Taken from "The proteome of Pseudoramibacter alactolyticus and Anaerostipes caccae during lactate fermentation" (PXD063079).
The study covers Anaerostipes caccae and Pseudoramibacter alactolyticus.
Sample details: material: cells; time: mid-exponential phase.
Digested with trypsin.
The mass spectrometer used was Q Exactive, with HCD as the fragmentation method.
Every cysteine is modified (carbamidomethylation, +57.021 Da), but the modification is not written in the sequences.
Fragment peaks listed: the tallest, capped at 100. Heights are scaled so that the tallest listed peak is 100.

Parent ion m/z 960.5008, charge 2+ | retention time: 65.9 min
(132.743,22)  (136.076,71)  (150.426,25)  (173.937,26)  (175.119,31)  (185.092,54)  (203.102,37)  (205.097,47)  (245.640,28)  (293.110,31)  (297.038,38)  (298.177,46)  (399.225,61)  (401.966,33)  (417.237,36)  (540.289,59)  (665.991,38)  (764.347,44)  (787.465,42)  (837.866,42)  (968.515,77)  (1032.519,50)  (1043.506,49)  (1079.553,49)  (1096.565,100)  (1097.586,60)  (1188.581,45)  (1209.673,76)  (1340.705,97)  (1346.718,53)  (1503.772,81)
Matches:
#1 TTITYMIQSVLEHAGQK, probability 90%
Modifications: none
Precursor mass error: +2.5 ppm
Cleavages seen: 7 of 16
Protein: UDP-N-acetylmuramoyl-L-alanyl-D-glutamate--2,6-diaminopimelate ligase (murE, B0ME97)
Protein's organism: Anaerostipes caccae
Observed mass: 1918.987 Da
Order not fixed by the main ion series: I3-T4, S9-E12, H13-K17
Peaks accounted for: 136.076 = immonium Y; 185.092 = b2-H2O+; 203.102 = b2+; 298.177 = b3-H2O+; 399.225 = b4-H2O+; 417.237 = b4+; 540.289 = y5+; 968.515 = y9+; 1079.553 = y10-NH3+; 1096.565 = y10+; 1209.673 = y11+; 1340.705 = y12+; 1503.772 = y13+